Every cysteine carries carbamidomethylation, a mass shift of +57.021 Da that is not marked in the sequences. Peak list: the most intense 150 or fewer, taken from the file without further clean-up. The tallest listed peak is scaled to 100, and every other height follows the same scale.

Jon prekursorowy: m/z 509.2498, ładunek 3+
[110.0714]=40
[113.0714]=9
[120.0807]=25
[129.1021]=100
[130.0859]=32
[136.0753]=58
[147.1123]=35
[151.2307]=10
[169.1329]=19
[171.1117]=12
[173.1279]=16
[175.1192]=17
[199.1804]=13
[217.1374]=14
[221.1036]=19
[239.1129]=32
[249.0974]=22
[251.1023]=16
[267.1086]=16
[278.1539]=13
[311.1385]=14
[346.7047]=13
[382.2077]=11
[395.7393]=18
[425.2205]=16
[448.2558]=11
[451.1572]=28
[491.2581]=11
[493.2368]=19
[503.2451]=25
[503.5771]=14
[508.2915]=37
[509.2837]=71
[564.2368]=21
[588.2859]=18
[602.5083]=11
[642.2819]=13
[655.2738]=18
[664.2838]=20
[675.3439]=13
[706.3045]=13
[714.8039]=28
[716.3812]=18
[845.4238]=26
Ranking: {"EHSDLVEKYFMK": "99%"}
Precursor mass error: -0.5 ppm; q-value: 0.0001; Protein match: FeS assembly protein SufD (BATR1942_14265, A0ABM5M137); Position in protein: 125-136; Precursor neutral mass: 1524.728 Da; Order not fixed by the main ion series: E1-H2, S3-V6
Identified fragments: 110.0714 = imm. H; 120.0807 = imm. F; 129.1021 = y(1)-H2O; 130.0859 = y(1)-NH3; 136.0753 = imm. Y; 147.1123 = y(1); 239.1129 = a(2); 249.0974 = b(2)-H2O; 267.1086 = b(2); 278.1539 = y(2); 311.1385 = int(YF); 425.2205 = y(3); 451.1572 = b(4)-H2O; 503.2451 = p-H2O^3+; 503.5771 = p-H2O^3+ M+1; 564.2368 = b(5)-H2O; 588.2859 = y(4); 716.3812 = y(5); 845.4238 = y(6)

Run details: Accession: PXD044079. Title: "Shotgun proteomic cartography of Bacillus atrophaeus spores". The sample is from Bacillus atrophaeus ATCC 9372. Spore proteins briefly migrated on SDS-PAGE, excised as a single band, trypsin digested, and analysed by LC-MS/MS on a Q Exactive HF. Experimental condition: strain: ATCC 9372; material: spores; extract: SDS-PAGE single band, trypsin digest. For digestion, trypsin was used. The spectra were recorded on Q Exactive HF.